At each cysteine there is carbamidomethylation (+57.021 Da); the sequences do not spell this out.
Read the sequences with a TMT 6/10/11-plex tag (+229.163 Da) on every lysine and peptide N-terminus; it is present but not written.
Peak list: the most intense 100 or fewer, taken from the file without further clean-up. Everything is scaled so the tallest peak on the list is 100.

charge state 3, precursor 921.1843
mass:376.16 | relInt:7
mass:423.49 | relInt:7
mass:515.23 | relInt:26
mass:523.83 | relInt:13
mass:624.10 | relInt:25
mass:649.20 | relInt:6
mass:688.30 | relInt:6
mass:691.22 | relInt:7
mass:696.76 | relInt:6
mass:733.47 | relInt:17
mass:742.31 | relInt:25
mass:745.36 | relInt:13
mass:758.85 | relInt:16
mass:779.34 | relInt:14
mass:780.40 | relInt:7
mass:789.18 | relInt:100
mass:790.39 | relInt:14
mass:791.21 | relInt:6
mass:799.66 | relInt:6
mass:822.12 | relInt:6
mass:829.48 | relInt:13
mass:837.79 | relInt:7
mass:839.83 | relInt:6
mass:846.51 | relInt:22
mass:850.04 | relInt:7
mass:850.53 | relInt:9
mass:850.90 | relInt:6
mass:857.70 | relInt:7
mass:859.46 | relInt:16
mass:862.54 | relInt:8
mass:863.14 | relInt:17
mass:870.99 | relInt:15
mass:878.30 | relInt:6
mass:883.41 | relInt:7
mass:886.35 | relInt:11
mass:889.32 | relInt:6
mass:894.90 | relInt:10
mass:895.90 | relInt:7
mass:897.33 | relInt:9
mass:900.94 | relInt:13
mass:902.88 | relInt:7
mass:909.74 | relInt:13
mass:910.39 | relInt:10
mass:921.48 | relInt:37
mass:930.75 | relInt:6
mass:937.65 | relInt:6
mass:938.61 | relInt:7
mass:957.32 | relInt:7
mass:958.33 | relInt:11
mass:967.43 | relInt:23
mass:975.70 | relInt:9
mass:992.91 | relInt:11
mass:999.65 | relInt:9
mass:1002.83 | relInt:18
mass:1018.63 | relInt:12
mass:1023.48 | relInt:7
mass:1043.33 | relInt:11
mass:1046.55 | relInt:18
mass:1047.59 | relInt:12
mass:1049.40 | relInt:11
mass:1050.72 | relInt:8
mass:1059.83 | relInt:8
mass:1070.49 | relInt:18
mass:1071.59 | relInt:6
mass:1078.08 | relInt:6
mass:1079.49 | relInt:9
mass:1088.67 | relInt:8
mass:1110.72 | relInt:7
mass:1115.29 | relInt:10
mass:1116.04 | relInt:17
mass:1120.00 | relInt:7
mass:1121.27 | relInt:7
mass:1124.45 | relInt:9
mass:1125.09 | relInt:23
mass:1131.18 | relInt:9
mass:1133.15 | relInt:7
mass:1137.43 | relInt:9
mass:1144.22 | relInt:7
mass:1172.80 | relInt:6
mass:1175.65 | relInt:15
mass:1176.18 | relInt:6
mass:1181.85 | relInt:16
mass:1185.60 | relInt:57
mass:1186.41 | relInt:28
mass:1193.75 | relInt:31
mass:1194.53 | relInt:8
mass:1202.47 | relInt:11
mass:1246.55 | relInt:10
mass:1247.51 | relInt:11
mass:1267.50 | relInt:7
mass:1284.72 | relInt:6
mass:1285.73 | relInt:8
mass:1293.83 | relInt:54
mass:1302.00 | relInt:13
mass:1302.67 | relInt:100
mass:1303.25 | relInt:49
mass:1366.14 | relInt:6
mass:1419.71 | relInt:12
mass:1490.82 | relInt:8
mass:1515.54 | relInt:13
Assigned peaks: 376.16 (y1), 733.47 (y2), 846.51 (y3), 975.70 (y4), 1046.55 (y5), 523.83 (y5 2+), 1175.65 (y6), 1246.55 (y7), 688.30 (y8 2+), 745.36 (y9 2+), 789.18 (y10 2+), 902.88 (y12 2+), 938.61 (y13 2+), 967.43 (y14 2+), 1181.85 (y18 2+), 515.23 (b3), 742.31 (b5), 886.35 (b7), 957.32 (b8), 1070.49 (b9), 1185.60 (b10), 1515.54 (b13), 958.33 (b17 2+), 1193.75 (b19 2+), 829.48 (y3-NH3 or b6), 1047.59 (y5 13C), 1071.59 (b9 13C), 1186.41 (b10 13C)
Matches: {"GLDINSGALDSNEAEAEIKK": 0.99}
Precursor error: +7.1 ppm
Cleavages seen: 17 of 19
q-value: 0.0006
Order taken from the database: G1-L2, I4-N5

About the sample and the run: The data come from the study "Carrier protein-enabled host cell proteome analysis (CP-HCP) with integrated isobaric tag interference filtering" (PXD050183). The sample under study is from Escherichia coli. Conditions of this sample: strain: DH5-alpha; material: cell lysate digest; medium: LB broth. Peptides were generated by digestion with trypsin. Measured on Orbitrap Fusion (CID). The fragment scans are low resolution (about ±0.5 m/z).